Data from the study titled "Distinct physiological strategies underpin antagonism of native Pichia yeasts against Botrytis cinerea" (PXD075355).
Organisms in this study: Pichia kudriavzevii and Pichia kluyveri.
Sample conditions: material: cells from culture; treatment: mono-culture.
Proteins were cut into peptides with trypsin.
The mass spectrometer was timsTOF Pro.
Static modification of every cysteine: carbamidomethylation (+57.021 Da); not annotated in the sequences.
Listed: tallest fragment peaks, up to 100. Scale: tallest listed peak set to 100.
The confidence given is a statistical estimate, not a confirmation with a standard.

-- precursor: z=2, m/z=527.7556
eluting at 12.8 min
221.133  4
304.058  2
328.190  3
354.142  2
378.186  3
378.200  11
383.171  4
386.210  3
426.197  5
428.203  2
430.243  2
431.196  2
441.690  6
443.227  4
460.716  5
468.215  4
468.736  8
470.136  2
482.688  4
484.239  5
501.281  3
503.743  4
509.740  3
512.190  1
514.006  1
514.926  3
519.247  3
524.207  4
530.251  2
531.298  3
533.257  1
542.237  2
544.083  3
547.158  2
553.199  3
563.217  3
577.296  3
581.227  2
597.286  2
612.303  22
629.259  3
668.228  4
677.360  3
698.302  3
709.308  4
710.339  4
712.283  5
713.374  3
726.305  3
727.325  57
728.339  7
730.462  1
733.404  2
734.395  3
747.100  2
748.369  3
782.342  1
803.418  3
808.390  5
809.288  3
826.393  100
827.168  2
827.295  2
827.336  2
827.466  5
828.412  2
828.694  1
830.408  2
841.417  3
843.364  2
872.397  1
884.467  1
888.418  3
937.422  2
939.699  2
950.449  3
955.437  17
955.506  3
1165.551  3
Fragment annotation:
378.200 → y4+
612.303 → y6+
727.325 → y7+
826.393 → y8+
955.437 → y9+
328.190 → b3+
530.251 → b5+
709.308 → y7-H2O+
808.390 → y8-H2O+
937.422 → y9-H2O+
519.247 → p-NH3++
First choice: VEVDSFSGSK
Chance of being right: 99%
PTMs: none | Chemical formula: C45H71N11O18 | Monoisotopic mass: 1053.4979 Da | Bonds covered: 6 of 9 | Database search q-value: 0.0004 | Species: Pichia kluyveri | Order not fixed by the main ion series: S7-K10